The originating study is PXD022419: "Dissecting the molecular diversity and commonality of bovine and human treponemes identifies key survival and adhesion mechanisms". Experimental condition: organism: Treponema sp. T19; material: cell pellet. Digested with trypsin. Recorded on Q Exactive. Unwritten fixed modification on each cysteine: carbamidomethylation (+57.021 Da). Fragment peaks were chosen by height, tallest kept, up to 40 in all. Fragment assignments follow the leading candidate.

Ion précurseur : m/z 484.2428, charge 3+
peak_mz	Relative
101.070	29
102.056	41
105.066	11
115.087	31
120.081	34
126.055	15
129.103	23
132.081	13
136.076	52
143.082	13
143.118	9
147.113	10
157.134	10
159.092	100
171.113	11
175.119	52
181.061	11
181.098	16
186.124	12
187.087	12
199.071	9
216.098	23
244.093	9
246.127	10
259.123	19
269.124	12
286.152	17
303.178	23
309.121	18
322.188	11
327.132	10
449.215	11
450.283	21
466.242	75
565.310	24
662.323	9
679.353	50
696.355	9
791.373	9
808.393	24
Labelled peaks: immonium W (159.092), y3 (466.242), y1 (175.119), immonium Y (136.076), y5 (679.353), immonium E (102.056), a2 (115.087), immonium Q (101.070), y4 (565.310), y6 (808.393), int(SQ) (216.098), y2 (303.178), y2-NH3 (286.152), b2 (143.082), y3-NH3 (449.215), y5-NH3 (662.323), y6-NH3 (791.373), int(EN) (244.093)
Matches:
* AAWSQVENVYQR [confident, 99%]
PTMs: none
Formula: C64H95N19O20
Monoisotopic mass: 1449.7001 Da
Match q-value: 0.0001
Source protein: LemA family protein (HMPREF9195_01831, A0AA87TED7)
Residues: 42-53
Precursor neutral mass: 1449.707 Da